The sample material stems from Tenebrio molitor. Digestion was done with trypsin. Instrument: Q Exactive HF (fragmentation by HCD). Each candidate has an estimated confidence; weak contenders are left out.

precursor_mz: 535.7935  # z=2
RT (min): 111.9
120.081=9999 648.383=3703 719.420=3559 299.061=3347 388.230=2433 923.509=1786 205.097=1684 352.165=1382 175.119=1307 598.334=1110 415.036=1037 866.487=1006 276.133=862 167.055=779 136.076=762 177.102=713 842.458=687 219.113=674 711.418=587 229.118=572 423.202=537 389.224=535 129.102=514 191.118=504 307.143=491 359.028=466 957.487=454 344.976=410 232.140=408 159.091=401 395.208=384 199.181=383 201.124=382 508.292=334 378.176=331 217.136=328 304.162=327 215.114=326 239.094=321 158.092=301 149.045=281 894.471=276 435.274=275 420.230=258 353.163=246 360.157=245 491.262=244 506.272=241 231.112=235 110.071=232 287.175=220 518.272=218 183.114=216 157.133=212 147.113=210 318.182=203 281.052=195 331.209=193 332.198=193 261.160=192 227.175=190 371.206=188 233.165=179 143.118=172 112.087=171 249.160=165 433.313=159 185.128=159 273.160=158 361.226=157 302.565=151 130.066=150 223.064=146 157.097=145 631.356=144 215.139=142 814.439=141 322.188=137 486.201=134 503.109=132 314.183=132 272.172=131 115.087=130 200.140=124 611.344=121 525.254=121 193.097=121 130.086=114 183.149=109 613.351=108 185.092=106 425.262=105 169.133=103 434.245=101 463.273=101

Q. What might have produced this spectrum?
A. FGFALFGVGR [99%]

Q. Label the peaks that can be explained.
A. 112.087 is R-NH3 immonium | 120.081 is F immonium | 129.102 is int. GV-CO | 157.097 is int. GV | 157.133 is int. AL-CO | 158.092 is y_1-NH3 | 175.119 is y_1 | 177.102 is a_2 | 185.128 is int. AL | 191.118 is int. FA-CO | 205.097 is b_2 | 215.114 is y_2-NH3 | 219.113 is int. FA | 232.140 is y_2 | 233.165 is int. LF-CO | 261.160 is int. LF | 276.133 is int. GFA | 314.183 is y_3-NH3 | 318.182 is int. LFG | 331.209 is y_3 | 332.198 is int. FAL | 352.165 is b_3 | 371.206 is y_4-NH3 | 388.230 is y_4 | 395.208 is a_4 | 423.202 is b_4 | 518.272 is b_5-H2O | 631.356 is y_6-NH3 | 648.383 is y_6 | 719.420 is y_7 | 866.487 is y_8 | 923.509 is y_9

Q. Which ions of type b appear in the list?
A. b2, b3 and b4.

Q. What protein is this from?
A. Oxidoreductase YrbE (GEV33_010010, A0A8J6HFN3), residues 44 to 53.